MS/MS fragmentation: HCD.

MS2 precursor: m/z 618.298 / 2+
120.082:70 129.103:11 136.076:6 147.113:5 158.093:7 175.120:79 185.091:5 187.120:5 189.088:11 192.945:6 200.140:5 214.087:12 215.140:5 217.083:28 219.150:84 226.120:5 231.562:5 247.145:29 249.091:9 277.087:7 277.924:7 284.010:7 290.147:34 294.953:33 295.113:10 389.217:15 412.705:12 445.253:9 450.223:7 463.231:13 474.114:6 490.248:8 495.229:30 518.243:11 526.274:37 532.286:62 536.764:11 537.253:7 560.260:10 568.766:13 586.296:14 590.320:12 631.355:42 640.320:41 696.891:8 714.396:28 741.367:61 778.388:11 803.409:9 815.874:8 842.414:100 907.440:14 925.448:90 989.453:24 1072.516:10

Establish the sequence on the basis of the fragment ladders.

The uncharged mass of the precursor at m/z 618.298 (2+) is 1234.581 Da.

y series, reading in from the C-terminus, initial value water plus a proton (19.018):
y1 175.120: +156.102 = R
y2 290.147: +115.027 = D
y3 389.217: +99.070 = V
y4 526.274: +137.057 = H
y5 640.320: +114.046 = N
y6 741.367: +101.047 = T
y7 842.414: +101.047 = T
y8 989.453: +147.039 = M(+15.99)
From: last y ion; to: whole peptide (MH+); difference: 246.14 = a gap consistent with F + V

b ladder as read from the N-terminus, with a proton (1.007) as the base:
b2 247.145: +246.138 = a gap consistent with F + V
b4 495.229: +248.084 = a gap consistent with M(+15.99) + T

Putting the steps together: [246.138]M[+15.9949]TTNHVDR. This is not a full sequence.

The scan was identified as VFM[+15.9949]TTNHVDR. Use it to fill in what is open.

VF weighs 246.137, for the gap of 246.138.
Total: 1234.576 Da calculated, 1234.581 Da from the precursor.

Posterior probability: 0.99
What each peak is:
Imm-F	120.082
y1-NH3	158.093
y1	175.120
a2	219.150
b2	247.145
int(M[+15.9949]T)	249.091
y2	290.147
int(FM[+15.9949])	295.113
y3	389.217
y7-H2O^2	412.705
b4	495.229
y4	526.274
y9-CH4SO^2	536.764
y9^2	568.766
prec-CH4SO^2	586.296
y5	640.320
y6	741.367
y7	842.414
y8-CH4SO	925.448
y8	989.453
y9-CH4SO	1072.516